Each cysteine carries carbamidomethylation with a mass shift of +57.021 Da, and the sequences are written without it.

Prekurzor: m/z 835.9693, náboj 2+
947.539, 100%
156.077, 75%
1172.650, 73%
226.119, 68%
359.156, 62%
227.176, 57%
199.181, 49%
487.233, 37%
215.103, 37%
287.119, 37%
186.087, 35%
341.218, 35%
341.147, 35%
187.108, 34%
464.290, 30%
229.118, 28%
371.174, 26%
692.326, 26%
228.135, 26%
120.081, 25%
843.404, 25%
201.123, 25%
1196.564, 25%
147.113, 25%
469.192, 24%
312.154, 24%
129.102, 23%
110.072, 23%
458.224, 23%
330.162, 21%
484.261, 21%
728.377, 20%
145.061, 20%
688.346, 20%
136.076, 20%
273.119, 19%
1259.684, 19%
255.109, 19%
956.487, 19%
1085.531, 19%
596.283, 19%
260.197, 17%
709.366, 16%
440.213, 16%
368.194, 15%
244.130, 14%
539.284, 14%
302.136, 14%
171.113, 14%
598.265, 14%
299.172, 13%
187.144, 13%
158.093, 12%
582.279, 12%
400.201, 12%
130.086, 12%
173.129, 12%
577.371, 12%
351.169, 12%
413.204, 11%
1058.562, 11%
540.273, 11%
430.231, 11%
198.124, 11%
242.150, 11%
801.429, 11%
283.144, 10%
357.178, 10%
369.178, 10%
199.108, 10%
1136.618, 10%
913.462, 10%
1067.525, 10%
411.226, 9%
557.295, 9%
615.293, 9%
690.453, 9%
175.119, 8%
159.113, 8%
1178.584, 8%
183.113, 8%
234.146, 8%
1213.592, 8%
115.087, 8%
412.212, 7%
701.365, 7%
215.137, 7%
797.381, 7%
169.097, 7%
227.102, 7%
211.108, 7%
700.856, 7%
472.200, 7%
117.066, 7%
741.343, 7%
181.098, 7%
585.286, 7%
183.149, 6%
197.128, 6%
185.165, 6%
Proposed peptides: {"LLNASPQPCLIGFLK": "99%"}
Elemental formula: C77H127N19O20S
Theoretical neutral mass: 1669.9225 Da
Precursor error: +0.9 ppm
Share of listed intensity explained: 34%
Backbone bonds with an ion: 10 of 14
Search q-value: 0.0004
Order not fixed by the main ion series: P6-Q7, P8-C9, G12-F13
Annotation:
120.08,imm. F
129.10,y1-18
130.09,y1-17
147.11,y1
199.18,a2
227.18,b2
255.11,NAS-18 internal
260.20,y2
273.12,NAS internal
299.17,LNA internal
341.22,b3
371.17,PCL internal
464.29,y4
484.26,PCLI internal
577.37,y5
596.28,PQPCL internal
688.35,PCLIGF internal
690.45,y6
709.37,PQPCLI internal
947.54,y8
1058.56,y9-17
1172.65,y10
1259.68,y11

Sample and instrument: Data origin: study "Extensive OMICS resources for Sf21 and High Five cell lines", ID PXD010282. Species listed for the study: Spodoptera frugiperda and Trichoplusia ni. The sample: strain: Sf21; material: cells; extract: tryptic peptides, high pH reversed-phase prefractionated; method: MaxQuant Andromeda peak list, HCD FTMS. The sample was digested using trypsin. The peak lists were processed by MaxQuant, which moves fragments of known charge to their 1+ m/z.